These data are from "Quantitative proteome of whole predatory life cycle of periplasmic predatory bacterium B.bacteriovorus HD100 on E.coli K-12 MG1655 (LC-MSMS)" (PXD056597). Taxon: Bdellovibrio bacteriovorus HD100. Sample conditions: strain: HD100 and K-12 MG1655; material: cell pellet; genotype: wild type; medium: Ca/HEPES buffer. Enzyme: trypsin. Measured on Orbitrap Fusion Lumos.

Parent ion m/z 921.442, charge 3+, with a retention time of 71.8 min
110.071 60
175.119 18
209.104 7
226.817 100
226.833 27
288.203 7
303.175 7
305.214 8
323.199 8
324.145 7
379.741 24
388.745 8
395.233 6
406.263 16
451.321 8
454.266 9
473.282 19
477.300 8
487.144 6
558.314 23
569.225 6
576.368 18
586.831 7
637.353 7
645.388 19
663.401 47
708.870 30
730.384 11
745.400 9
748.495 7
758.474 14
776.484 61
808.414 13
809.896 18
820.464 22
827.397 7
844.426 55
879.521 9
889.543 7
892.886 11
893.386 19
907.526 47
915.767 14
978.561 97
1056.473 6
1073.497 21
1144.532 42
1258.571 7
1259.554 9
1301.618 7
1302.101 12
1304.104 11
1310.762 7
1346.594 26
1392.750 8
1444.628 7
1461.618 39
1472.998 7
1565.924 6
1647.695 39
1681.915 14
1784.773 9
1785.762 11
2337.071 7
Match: (tmtpro)-TAVSLMAHWDSDANDNGAEANLR (99%)
Chemical formula: C109[13C]7H181N33[15N]2O41S | Matched intensity: 69% | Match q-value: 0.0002 | From protein: Citrate synthase (citZ, Q6MQB4) | Residues: 103-125 | Species: Bdellovibrio bacteriovorus | Stretches of unproven order: N14-D15, G17-E19, A20-N21
Explained peaks: 175.119 [y1+], 288.203 [y2+], 473.282 [y4+], 730.384 [y7+], 844.426 [y8+], 1073.497 [y10+], 1144.532 [y11+], 1259.554 [y12+], 1346.594 [y13+], 1461.618 [y14+], 1647.695 [y15+], 1784.773 [y16+], 892.886 [y16++], 406.263 [b1+], 477.300 [b2+], 576.368 [b3+], 663.401 [b4+], 776.484 [b5+], 907.526 [b6+], 978.561 [b7+], 558.314 [b8++], 708.870 [b10++], 809.896 [b12++], 827.397 [y8-NH3+], 1056.473 [y10-NH3+], 645.388 [b4-H2O+], 758.474 [b5-H2O+], 915.767 [parent-NH3+++], 209.104 [int AH], 324.145 [int HW], 110.071 [imm. H], 305.214 [whole tag], 893.386 [y16++ isotope], 1785.762 [y16+ isotope]